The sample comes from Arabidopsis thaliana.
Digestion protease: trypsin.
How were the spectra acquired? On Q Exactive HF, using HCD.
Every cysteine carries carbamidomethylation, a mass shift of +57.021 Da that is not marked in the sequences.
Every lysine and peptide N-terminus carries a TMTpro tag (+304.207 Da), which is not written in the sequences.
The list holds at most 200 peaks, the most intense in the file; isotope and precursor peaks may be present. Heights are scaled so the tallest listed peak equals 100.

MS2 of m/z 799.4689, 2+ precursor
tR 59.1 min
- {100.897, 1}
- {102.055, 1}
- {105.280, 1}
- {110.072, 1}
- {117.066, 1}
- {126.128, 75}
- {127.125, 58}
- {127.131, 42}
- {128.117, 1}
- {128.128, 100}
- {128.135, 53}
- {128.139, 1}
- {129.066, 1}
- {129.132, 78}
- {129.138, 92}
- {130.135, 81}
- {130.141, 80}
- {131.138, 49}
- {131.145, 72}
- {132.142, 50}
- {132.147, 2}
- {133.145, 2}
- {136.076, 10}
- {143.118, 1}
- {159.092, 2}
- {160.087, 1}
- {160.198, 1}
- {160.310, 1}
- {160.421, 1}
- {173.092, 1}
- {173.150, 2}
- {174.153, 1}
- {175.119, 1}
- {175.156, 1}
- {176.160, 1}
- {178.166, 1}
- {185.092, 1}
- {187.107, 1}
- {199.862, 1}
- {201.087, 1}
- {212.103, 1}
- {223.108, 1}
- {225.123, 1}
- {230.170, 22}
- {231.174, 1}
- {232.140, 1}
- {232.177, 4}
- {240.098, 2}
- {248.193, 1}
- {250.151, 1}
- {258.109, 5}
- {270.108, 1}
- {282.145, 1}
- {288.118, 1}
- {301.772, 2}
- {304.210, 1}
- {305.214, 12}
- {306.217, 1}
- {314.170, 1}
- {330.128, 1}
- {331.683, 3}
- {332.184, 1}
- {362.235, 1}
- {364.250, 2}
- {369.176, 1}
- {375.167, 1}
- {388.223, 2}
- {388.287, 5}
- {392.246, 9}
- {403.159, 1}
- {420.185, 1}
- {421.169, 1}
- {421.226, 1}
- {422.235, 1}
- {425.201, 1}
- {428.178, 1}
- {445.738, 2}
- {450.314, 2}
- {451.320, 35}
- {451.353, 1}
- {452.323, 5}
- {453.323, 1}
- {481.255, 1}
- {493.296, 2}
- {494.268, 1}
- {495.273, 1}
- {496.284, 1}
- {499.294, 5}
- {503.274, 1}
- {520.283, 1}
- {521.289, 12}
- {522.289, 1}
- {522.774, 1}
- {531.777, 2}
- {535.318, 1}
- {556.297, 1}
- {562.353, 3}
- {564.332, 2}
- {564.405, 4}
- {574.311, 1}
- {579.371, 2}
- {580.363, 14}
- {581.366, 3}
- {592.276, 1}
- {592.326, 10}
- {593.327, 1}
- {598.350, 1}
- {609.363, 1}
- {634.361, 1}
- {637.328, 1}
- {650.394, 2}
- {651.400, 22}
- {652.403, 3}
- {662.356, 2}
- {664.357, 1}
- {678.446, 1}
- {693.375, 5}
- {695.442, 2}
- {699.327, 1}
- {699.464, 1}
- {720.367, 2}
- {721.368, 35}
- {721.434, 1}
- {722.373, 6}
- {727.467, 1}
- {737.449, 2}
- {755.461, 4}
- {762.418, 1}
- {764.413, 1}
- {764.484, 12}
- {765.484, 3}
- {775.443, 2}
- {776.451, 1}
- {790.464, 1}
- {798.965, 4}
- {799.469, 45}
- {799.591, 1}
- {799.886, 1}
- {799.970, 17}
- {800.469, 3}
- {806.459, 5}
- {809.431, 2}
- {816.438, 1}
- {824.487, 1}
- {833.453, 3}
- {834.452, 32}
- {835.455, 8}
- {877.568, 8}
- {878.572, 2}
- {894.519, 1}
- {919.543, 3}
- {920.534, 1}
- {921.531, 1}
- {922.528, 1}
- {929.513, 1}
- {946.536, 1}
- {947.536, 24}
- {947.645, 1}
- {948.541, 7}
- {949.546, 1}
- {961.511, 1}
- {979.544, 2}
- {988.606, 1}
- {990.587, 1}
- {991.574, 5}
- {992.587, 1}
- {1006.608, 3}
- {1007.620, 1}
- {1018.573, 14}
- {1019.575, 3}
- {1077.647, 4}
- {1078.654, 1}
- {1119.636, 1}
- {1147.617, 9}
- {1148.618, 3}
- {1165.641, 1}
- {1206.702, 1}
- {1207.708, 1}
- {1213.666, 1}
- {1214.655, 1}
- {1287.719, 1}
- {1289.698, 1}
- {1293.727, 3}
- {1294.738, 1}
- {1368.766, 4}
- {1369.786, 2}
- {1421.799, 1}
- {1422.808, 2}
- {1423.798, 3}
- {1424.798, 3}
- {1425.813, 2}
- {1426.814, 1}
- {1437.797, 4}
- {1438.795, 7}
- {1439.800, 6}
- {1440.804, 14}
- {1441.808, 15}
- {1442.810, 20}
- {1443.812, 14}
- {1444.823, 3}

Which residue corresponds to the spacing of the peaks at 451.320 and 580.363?
The match is glutamate (E): gap 129.043, residue mass 129.043.

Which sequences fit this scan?
SEAELLAEK, 99%

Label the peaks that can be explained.
102.055 -> Imm-E | 126.128 -> tag reporter | 127.125 -> tag reporter | 127.131 -> tag reporter | 128.128 -> tag reporter | 128.135 -> tag reporter | 128.139 -> tag reporter | 129.132 -> tag reporter | 129.138 -> tag reporter | 130.135 -> tag reporter | 130.141 -> tag reporter | 131.138 -> tag reporter | 131.145 -> tag reporter | 132.142 -> tag reporter | 132.147 -> tag reporter | 133.145 -> tag reporter | 173.092 -> int(EA-CO) | 201.087 -> int(EA) | 305.214 -> intact tag | 306.217 -> intact tag isotope | 314.170 -> int(AEL) | 330.128 -> int(EAE) | 364.250 -> a1 | 392.246 -> b1 | 451.320 -> y1 | 452.323 -> y1 isotope | 453.323 -> y1 2nd isotope | 493.296 -> a2 | 503.274 -> b2-H2O | 521.289 -> b2 | 522.289 -> b2 isotope | 562.353 -> y2-H2O | 564.332 -> a3 | 574.311 -> b3-H2O | 580.363 -> y2 | 581.366 -> y2 isotope | 592.326 -> b3 | 593.327 -> b3 isotope | 651.400 -> y3 | 652.403 -> y3 isotope | 693.375 -> a4 | 721.368 -> b4 | 722.373 -> b4 isotope | 764.484 -> y4 | 765.484 -> y4 isotope | 790.464 -> p-H2O 2+ | 799.469 -> p 2+ | 799.970 -> p 2+ isotope | 800.469 -> p 2+ 2nd isotope | 806.459 -> a5 | 816.438 -> b5-H2O | 834.452 -> b5 | 835.455 -> b5 isotope | 877.568 -> y5 | 878.572 -> y5 isotope | 919.543 -> a6 | 947.536 -> b6 | 948.541 -> b6 isotope | 949.546 -> b6 2nd isotope | 988.606 -> y6-H2O | 1006.608 -> y6 | 1018.573 -> b7 | 1019.575 -> b7 isotope | 1077.647 -> y7 | 1078.654 -> y7 isotope | 1147.617 -> b8 | 1148.618 -> b8 isotope